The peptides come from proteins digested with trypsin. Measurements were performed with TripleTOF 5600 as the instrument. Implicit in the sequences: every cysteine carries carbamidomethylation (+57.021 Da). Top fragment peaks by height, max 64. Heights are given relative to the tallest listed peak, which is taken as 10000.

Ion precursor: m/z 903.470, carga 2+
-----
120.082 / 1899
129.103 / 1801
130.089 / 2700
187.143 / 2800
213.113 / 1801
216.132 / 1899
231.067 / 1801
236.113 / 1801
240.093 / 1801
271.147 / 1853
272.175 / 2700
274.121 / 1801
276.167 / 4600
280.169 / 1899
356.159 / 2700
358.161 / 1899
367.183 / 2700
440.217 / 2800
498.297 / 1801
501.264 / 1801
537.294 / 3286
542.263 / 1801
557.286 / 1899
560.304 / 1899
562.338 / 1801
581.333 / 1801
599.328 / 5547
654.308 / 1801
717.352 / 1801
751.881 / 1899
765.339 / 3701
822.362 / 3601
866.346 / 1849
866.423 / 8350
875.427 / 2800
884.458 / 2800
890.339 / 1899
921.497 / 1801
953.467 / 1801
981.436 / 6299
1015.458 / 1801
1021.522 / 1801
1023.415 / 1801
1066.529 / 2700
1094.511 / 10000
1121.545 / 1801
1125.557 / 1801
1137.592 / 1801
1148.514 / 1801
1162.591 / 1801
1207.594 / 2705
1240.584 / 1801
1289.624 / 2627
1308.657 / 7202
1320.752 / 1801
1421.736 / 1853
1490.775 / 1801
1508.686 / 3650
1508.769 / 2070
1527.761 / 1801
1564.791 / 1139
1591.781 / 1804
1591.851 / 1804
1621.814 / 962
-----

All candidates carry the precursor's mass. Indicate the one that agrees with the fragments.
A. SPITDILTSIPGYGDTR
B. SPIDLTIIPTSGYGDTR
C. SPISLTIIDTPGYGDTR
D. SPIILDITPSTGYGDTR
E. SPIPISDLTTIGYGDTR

C
Matching the b and y ions to the spectrum gives 5 for A, 4 for B, 11 for C, 3 for D and 3 for E.

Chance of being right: 99%
Explained peaks: y10 = 1094.511, y12 = 1308.657, y9 = 981.436, b6 = 599.328, y2 = 276.167, y7 = 765.339, y11 = 1207.594, y14 = 1508.769, b3-H2O = 280.169, y13 = 1421.736, b5 = 498.297, b6-H2O = 581.333, y14-H2O = 1490.775, y15 = 1621.814